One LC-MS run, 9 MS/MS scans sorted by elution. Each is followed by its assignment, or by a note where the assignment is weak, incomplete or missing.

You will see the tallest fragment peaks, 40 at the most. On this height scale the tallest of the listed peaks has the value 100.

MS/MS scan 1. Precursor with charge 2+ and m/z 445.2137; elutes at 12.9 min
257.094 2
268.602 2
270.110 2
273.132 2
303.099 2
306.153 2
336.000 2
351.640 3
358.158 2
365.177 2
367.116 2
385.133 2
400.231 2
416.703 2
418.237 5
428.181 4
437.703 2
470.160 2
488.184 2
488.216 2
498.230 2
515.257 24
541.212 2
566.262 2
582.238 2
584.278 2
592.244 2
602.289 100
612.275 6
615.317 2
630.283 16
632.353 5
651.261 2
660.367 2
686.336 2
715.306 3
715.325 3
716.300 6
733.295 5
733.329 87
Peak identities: [(418.237, "y4"), (515.257, "y5 +D[Dehydrated]"), (602.289, "y6 +S"), (733.329, "y7 +M"), (416.703, "y8^2 +V"), (715.306, "b8"), (400.231, "y4-H2O"), (498.230, "y5-NH3"), (584.278, "y6-H2O"), (715.325, "y7-H2O"), (716.300, "y7-NH3"), (270.110, "int D[Dehydrated]TA")]
Proposed peptide: GVMSD[Dehydrated]TAAR
ID confidence: likely
Next best: GVMSDT[Dehydrated]AAR [unlikely]
The doubt is over which residue is modified.
Organism: Caulobacter vibrioides

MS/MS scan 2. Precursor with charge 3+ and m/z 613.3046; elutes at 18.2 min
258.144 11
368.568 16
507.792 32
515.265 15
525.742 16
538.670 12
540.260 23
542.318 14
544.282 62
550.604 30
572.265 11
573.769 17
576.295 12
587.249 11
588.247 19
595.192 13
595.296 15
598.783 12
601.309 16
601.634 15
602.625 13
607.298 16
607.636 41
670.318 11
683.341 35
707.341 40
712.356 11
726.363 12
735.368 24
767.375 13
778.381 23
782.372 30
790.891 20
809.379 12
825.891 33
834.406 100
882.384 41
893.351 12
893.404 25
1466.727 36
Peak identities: [(544.282, "y5"), (707.341, "y6 +Y"), (778.381, "y7 +A"), (893.404, "y8 +D"), (683.341, "y12^2"), (1466.727, "y13 +T"), (790.891, "y14^2 +N"), (834.406, "y15^2 +S"), (258.144, "b3 +GLS"), (782.372, "y14-NH3^2"), (825.891, "y15-NH3^2"), (607.298, "precursor-H2O^3"), (607.636, "precursor-NH3^3")]
Proposed peptide: GLSNTSTVK[Carbamidomethyl]DAYSQPGR
ID confidence: likely
Next best: nothing close

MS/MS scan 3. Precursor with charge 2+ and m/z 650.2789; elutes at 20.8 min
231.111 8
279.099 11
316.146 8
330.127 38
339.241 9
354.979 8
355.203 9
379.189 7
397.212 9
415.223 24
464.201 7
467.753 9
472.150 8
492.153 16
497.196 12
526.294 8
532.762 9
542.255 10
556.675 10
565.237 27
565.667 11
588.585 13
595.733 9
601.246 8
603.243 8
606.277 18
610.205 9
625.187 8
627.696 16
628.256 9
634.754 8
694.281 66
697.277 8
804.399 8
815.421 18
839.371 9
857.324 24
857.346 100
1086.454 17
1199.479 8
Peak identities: [(565.237, "y4"), (694.281, "y5 +E"), (857.346, "y6 +Y"), (330.127, "b3 +VDD"), (606.277, "b5 +IY")]
Proposed peptide: VDDIYETC[Carbamidomethyl]Q[Deamidated]R
ID confidence: confident
Next best: nothing close
Molecular formula: C53H82N14O22S
Monoisotopic mass: 1298.5449 Da
Organism: Caulobacter vibrioides

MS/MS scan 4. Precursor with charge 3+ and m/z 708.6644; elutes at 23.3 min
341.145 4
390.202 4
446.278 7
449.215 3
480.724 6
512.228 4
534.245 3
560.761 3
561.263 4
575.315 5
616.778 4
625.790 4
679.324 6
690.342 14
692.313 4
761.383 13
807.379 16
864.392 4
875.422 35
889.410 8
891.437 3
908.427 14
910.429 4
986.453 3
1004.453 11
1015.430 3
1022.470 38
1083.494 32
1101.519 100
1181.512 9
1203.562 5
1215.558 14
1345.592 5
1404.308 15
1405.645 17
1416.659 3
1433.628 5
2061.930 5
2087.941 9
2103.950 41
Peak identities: [(446.278, "y4"), (575.315, "y5 +E"), (690.342, "y6 +D"), (761.383, "y7 +A"), (875.422, "y8 +N"), (1004.453, "y9 +E"), (1101.519, "y10 +P"), (1215.558, "y11 +N"), (449.215, "b3 +YRE"), (679.324, "b5 +VM"), (807.379, "b7 +GA"), (908.427, "b8 +T"), (1022.470, "b9 +N"), (1433.628, "b13"), (986.453, "y9-H2O"), (1083.494, "y10-H2O"), (1345.592, "b12-NH3"), (1405.645, "a13"), (341.145, "int NPE")]
Proposed peptide: YREVMGATNPENADEGTIR selected as M+1
ID confidence: probable
Next best: nothing close
Molecular formula: C87H139N27O33S
Monoisotopic mass: 2121.9749 Da
Organism: Caulobacter vibrioides

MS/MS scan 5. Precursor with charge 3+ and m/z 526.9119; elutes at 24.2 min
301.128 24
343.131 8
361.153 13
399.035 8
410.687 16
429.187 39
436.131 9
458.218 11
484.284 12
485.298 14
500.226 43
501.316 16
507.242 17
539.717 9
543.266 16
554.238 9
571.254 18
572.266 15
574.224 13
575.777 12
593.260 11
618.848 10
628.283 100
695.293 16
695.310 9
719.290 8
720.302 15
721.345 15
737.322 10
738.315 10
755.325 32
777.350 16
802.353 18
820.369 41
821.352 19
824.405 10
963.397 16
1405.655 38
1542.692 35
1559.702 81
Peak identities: [(501.316, "y4"), (755.325, "y6 +D[Cation:Al]D"), (575.777, "y11^2"), (721.345, "y13^2 +YQ"), (301.128, "b2 +HY"), (429.187, "b3 +Q"), (500.226, "b4 +A"), (571.254, "b5 +A"), (628.283, "b6 +G"), (824.405, "b8 +PV"), (963.397, "b9 +D[Cation:Al]"), (539.717, "b10^2 +D"), (484.284, "y4-NH3"), (737.322, "y6-H2O"), (554.238, "b5-NH3"), (543.266, "a5")]
Proposed peptide: HYQAAGPVDDNVLR with an aluminium ion in place of three protons (+23.958 Da); the site is not settled
ID confidence: probable
Next best: nothing close
Organism: Caulobacter vibrioides

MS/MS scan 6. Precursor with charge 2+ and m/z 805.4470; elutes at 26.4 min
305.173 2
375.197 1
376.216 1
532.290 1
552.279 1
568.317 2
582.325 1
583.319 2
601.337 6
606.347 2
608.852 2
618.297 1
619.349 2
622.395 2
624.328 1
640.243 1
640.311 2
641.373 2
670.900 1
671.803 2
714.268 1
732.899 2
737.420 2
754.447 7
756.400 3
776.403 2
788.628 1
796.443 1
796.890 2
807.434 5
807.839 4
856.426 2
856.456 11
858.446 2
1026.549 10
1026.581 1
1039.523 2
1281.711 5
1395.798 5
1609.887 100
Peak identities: [(376.216, "y4"), (601.337, "y7 +PGA"), (856.456, "y10 +PAS"), (1026.549, "y12 +GL"), (606.347, "y13^2 +K[Carbamidomethyl]"), (1395.798, "y15 +IA"), (641.373, "b6"), (754.447, "b7 +L"), (582.325, "b12^2"), (583.319, "y7-H2O"), (624.328, "b6-NH3"), (737.420, "b7-NH3"), (796.443, "precursor-H2O^2"), (1609.887, "precursor")]
Proposed peptide: DVIAK[Carbamidomethyl]GLPASPGAATGK
ID confidence: likely
Next best: nothing close

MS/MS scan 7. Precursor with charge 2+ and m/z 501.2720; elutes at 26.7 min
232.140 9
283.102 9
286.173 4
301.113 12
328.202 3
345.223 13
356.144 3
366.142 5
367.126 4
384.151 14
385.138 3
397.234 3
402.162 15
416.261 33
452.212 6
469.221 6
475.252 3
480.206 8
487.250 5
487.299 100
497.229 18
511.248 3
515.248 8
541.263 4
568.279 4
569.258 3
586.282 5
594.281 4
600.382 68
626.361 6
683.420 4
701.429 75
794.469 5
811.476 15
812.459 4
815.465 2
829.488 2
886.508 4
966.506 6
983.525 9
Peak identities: [(232.140, "y2 +GR"), (345.223, "y3 +I"), (416.261, "y4 +A"), (487.299, "y5 +A"), (600.382, "y6 +L"), (701.429, "y7 +T"), (829.488, "y8 +Q"), (886.508, "y9 +G"), (301.113, "b3 +N[Deamidated]GQ"), (402.162, "b4 +T"), (515.248, "b5 +L"), (586.282, "b6 +A"), (683.420, "y7-H2O"), (811.476, "y8-H2O"), (812.459, "y8-NH3"), (283.102, "b3-H2O"), (384.151, "b4-H2O"), (385.138, "b4-NH3"), (569.258, "b6-NH3"), (487.250, "a5"), (286.173, "int TLA")]
Proposed peptide: N[Deamidated]GQTLAAIGR
ID confidence: confident
Next best: nothing close
Molecular formula: C41H72N14O15
Monoisotopic mass: 1000.5302 Da
Organism: Caulobacter vibrioides

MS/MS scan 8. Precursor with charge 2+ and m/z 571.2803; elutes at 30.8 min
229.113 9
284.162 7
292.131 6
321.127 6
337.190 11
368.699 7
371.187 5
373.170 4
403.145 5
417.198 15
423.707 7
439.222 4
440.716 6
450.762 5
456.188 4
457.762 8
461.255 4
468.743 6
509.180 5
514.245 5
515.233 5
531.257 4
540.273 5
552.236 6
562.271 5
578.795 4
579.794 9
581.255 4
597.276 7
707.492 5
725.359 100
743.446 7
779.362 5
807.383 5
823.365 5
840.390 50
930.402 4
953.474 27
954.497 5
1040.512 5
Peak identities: [(337.190, "y2 +W[Trp->Kynurenin]K"), (725.359, "y6"), (840.390, "y7 +D"), (953.474, "y8 +I"), (1040.512, "y9 +S"), (417.198, "b4"), (514.245, "b5 +P"), (823.365, "y7-NH3"), (284.162, "b3-H2O"), (562.271, "precursor-H2O^2"), (292.131, "int YGA")]
Proposed peptide: TSIDPYGAW[Trp->Kynurenin]K
ID confidence: probable
Next best: nothing close
Molecular formula: C52H76N12O17
Monoisotopic mass: 1140.5451 Da
Organism: Caulobacter vibrioides

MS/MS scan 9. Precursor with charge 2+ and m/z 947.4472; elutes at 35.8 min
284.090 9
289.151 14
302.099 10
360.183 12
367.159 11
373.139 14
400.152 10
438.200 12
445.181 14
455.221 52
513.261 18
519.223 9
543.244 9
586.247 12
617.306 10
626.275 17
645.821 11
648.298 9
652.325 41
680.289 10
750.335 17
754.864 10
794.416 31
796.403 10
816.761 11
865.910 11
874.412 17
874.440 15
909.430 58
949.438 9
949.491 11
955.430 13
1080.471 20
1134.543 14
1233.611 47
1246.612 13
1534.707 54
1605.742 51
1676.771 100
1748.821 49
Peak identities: [(289.151, "y4"), (360.183, "y5 +A"), (455.221, "b5"), (794.416, "b8 +PEL"), (909.430, "b9 +D"), (1134.543, "b11 +PQ"), (1233.611, "b12 +V"), (1534.707, "b15 +ADD"), (1605.742, "b16 +A"), (1676.771, "b17 +A"), (1748.821, "y19-NH3"), (367.159, "b4-NH3"), (438.200, "b5-NH3"), (302.099, "int ADD"), (626.275, "int PQVADD")]
Proposed peptide: QTGPAPELDPQVADDAAAAG
ID confidence: probable
Next best: nothing close
Molecular formula: C79H124N22O32
Monoisotopic mass: 1892.8752 Da
Organism: Caulobacter vibrioides

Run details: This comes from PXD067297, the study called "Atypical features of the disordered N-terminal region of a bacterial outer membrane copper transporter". This one is from Caulobacter vibrioides NA1000. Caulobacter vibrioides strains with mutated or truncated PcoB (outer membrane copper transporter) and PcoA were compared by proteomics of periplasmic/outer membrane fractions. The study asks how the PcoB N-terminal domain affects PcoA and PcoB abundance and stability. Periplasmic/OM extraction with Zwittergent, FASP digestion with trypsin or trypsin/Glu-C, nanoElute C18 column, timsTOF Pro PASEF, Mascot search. Recorded for this sample: strain: NA1000; medium: PYE. Proteolytic enzyme: trypsin. MS used: timsTOF Pro.